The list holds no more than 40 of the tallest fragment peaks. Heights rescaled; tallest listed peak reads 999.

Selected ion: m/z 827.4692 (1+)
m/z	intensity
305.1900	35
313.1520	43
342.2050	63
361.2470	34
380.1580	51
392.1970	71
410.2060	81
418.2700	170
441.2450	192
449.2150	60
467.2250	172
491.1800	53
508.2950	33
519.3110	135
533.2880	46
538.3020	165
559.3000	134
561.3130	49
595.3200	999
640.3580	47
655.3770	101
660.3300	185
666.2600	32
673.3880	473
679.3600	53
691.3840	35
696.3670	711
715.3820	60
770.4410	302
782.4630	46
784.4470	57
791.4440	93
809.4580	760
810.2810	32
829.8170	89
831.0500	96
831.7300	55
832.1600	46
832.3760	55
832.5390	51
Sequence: GPPGTGKTL, likely; GPPGTGKTI, long shot
Interpreted peaks (best match): 361.2470 y3; 418.2700 y4; 519.3110 y5; 673.3880 y7; 770.4410 y8; 410.2060 b5; 467.2250 b6; 595.3200 b7; 696.3670 b8; 655.3770 y7-H2O; 392.1970 b5-H2O; 449.2150 b6-H2O; 809.4580 parent-H2O; 313.1520 internal PGTG; 441.2450 internal PGTGK; 538.3020 internal PPGTGK

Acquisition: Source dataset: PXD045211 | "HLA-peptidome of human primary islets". Sampled organism(s): Homo sapiens. Recorded for this sample: material: pancreatic islets; clinical group: non-diabetic donor; treatment: none (untreated); extract: HLA class I-bound peptides (W6/32 immunoprecipitation). Was there a digestion step? No, the peptides were measured without protease treatment. The instrument in this experiment was timsTOF SCP.